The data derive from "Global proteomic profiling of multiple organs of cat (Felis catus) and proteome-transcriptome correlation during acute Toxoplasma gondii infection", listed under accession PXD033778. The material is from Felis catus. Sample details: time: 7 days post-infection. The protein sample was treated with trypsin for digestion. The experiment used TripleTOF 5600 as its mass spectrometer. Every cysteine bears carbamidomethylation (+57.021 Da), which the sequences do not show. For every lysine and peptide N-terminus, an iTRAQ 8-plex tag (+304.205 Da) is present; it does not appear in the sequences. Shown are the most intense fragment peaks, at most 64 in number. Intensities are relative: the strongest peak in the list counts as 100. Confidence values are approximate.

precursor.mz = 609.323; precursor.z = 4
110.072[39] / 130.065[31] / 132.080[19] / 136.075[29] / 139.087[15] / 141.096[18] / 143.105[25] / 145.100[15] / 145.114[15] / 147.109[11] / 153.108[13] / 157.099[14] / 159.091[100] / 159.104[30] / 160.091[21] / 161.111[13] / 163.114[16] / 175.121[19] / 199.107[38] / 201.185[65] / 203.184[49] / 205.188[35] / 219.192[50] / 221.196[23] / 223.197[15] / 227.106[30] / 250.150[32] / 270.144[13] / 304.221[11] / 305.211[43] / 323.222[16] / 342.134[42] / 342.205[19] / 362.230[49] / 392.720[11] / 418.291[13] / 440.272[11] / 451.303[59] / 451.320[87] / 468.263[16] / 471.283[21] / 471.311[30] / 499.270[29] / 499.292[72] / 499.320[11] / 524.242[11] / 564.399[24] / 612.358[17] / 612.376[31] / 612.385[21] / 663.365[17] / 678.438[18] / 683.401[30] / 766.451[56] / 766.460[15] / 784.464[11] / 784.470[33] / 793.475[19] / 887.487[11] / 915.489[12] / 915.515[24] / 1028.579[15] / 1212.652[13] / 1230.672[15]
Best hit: GHLATMLNSWPEDNIK
Match probability: 90%
Chemical formula: C94[13C]14H172N28[15N]2O31S | Calculated mass: 2433.2936 Da | Backbone bonds with an ion: 11 of 15 | Protein match: Malic enzyme (ME3, A0ABI7YKI8) | Species: Felis catus | Order not shown by the fragments: N8-E12
Explained peaks:
mz,ion
451.320,y1
564.399,y2
678.438,y3
793.475,y4
362.230,b1
499.292,b2
250.150,b2(2+)
612.376,b3
342.205,b4(2+)
784.464,b5
915.515,b6
1028.579,b7
766.451,b5-18
1212.652,b9-17
110.072,imm. H
159.091,imm. W
305.211,whole tag